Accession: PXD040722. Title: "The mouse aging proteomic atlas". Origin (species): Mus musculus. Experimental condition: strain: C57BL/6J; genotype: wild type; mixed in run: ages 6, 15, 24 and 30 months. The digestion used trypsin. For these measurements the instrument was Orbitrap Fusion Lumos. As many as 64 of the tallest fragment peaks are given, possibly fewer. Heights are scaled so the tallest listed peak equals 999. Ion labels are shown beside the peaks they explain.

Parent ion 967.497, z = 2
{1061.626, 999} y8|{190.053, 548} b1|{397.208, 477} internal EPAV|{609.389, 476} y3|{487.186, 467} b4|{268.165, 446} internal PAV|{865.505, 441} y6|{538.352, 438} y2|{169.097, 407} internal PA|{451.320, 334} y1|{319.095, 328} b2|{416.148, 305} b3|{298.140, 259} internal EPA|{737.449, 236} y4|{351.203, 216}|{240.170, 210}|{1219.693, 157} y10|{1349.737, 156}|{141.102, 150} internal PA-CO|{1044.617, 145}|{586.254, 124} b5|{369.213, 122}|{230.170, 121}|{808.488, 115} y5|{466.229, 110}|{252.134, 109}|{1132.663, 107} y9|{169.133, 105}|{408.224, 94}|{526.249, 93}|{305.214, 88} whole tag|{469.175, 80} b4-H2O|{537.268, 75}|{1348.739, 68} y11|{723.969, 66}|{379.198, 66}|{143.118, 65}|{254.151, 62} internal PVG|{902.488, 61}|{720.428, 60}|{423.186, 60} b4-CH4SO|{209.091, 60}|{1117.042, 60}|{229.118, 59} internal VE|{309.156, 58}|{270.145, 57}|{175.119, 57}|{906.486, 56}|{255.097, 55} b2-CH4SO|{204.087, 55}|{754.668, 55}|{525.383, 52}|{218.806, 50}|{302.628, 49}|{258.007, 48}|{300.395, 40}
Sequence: (+42.01)-M(+15.99)EPAVESAPVGAQASK(+304.21)
Estimated confidence: high, 99%
Lower-ranked matches: none close
Modifications: acetylation on the N-terminus, oxidation on M1 and a TMTpro tag on K16
Theoretical neutral mass: 1932.9787 Da
Backbone bonds with an ion: 14 of 15
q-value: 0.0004